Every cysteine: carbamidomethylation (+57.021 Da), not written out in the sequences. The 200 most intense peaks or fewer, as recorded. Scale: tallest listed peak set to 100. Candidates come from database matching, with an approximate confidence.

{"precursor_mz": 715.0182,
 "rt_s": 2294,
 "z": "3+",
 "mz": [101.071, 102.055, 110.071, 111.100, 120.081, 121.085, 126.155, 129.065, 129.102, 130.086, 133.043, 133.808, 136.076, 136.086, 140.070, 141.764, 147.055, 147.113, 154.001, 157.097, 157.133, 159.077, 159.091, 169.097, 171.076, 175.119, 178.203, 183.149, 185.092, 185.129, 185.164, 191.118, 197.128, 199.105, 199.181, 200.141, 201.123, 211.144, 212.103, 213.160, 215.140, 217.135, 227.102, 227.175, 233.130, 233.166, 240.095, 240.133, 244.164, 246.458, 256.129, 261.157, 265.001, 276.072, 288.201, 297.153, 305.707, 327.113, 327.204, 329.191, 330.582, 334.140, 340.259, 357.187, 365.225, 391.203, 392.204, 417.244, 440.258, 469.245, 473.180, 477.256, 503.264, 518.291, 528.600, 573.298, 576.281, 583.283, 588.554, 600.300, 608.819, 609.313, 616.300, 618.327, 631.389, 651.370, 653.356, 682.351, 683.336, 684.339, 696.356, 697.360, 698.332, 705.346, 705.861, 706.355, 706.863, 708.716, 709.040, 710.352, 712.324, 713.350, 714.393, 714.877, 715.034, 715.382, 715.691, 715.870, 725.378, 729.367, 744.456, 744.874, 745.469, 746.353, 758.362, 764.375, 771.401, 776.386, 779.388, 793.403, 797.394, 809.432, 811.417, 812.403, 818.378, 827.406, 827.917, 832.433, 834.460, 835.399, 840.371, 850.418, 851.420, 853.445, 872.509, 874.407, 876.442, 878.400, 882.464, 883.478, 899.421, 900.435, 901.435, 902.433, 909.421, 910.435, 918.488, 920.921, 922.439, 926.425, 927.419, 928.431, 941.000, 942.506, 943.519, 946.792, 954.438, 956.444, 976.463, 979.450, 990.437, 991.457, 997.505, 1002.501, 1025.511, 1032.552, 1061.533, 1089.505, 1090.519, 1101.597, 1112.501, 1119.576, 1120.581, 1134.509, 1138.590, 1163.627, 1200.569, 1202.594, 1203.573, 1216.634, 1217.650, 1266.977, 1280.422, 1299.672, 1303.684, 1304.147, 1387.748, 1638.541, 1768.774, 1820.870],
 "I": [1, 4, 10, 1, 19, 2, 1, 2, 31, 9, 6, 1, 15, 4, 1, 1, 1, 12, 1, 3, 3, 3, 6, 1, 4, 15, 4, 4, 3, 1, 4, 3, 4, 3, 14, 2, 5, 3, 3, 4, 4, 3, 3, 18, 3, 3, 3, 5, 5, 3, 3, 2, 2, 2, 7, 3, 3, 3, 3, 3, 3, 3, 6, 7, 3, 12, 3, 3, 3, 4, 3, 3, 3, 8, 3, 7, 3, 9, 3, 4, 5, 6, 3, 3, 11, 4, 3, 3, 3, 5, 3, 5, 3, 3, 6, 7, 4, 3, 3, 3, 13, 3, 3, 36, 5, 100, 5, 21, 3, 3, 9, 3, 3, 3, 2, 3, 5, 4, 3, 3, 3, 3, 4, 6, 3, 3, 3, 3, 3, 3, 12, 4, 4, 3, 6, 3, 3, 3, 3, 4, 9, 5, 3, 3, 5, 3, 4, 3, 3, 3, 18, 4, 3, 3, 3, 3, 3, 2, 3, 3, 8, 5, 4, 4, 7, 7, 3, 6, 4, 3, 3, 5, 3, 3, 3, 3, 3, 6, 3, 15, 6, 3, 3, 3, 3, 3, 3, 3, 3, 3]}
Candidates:
1. REAPEEQSPSCQLLTELR: confident
Molecular formula: C88H147N27O33S; Monoisotopic mass: 2142.0375 Da; Share of listed intensity explained: 18%; Residues the ladder does not order: R1-A3, P4-E5
Annotation: 101.071 Q immonium | 102.055 E immonium | 133.043 C(cam) immonium | 175.119 y1 | 288.201 y2 | 329.191 a3 | 357.187 b3 | 417.244 y3 | 473.180 internal-PSCQ | 518.291 y4 | 583.283 b5 | 600.300 y10-NH3^2 | 608.819 y10^2 | 712.324 b6 | 744.456 y6 | 840.371 b7 | 872.509 y7 | 899.421 a8 | 909.421 b8-H2O | 927.419 b8 | 976.463 b17-NH3^2 | 1032.552 y8 | 1119.576 y9 | 1120.581 y9 isotope | 1216.634 y10 | 1303.684 y11

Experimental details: Experimental condition: run type: standard. Fragmentation technique: HCD. The peptides are synthetic standards.